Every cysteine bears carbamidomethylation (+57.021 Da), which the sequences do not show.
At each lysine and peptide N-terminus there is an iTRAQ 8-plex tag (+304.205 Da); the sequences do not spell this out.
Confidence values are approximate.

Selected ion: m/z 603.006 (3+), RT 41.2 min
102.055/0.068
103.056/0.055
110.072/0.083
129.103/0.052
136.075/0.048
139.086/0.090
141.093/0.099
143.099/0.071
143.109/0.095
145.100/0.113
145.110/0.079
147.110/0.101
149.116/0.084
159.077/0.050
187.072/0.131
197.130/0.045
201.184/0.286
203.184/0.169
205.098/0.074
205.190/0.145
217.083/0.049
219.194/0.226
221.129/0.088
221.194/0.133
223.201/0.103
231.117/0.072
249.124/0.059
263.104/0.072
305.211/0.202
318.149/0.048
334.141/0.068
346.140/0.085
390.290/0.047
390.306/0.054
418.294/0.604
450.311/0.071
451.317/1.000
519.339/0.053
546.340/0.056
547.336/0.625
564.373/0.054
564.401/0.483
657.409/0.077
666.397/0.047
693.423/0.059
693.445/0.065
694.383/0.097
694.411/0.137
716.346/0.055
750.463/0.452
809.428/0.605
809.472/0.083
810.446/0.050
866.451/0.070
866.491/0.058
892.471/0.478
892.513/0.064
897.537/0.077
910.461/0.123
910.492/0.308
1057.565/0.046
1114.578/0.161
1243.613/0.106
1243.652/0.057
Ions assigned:
y1 +K	451.317
y2 +L	564.401
y3 +E	693.445
y4 +G	750.463
y5 +F	897.537
b1 +I	418.294
b2 +E	547.336
b3 +F	694.411
b4 +D	809.428
b5 +T	910.492
b6 +F	1057.565
b7 +G	1114.578
b8 +E	1243.613
y8-NH3	1243.652
b5-H2O	892.471
a1	390.306
a2	519.339
internal-GE-CO	159.077
internal-GE	187.072
internal-FG	205.098
internal-DT	217.083
internal-TF-CO	221.129
internal-TF	249.124
internal-FD	263.104
internal-FGE	334.141
imm E	102.055
intact tag	305.211
Sequence: IEFDTFGELK
Conf.: almost certain, 99%
Could also be: none found
Matched intensity: 65% | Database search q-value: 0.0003 | Organism: Felis catus | Order taken from the database: none

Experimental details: Source species: Felis catus. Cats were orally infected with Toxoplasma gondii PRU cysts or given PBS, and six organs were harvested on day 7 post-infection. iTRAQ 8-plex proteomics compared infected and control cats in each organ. Experimental condition: time: 7 days post-infection. The protease used was trypsin. Which instrument? TripleTOF 5600.